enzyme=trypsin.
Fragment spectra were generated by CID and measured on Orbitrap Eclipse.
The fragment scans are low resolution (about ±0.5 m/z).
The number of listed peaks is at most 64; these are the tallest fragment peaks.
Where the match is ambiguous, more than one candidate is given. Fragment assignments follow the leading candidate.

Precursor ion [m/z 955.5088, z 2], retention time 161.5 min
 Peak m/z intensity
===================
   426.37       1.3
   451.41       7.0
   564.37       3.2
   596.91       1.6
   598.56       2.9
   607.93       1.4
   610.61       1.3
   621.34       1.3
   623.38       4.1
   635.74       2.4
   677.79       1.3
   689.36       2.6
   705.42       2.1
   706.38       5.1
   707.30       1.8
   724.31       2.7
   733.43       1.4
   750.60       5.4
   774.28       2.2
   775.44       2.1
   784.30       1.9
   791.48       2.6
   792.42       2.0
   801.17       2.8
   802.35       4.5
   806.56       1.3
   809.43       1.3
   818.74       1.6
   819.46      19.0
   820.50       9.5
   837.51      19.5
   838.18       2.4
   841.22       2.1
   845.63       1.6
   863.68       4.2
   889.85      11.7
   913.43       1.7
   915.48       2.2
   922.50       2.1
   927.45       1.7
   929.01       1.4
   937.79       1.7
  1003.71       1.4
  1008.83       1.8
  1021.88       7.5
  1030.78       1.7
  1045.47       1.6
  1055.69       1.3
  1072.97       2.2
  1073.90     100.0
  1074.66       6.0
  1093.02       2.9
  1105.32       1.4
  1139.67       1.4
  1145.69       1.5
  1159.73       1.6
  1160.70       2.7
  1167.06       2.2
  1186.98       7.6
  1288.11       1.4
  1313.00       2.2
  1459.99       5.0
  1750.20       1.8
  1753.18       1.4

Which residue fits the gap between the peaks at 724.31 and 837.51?
The residue mass of leucine or isoleucine (L/I) is 113.08, which matches the gap of 113.20.

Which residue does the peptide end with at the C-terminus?
That is lysine (K).

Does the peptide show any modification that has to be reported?
Yes; a TMTpro tag on K14.

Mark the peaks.
m/z 451.41: y1
m/z 564.37: y2
m/z 635.74: y3
m/z 750.60: y4
m/z 863.68: y5
m/z 1073.90: y7
m/z 1186.98: y8
m/z 841.22: y12²⁺
m/z 623.38: b5
m/z 724.31: b6
m/z 837.51: b7
m/z 1160.70: b10
m/z 1459.99: b13
m/z 889.85: y13-H2O²⁺
m/z 706.38: b6-H2O
m/z 819.46: b7-H2O

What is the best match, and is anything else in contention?
NDYDDTIPILDALK[+304.2071]
Confidence: firm
Could also be: n/a

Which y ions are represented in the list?
y1, y2, y3, y4, y5, y7, y8 and y12.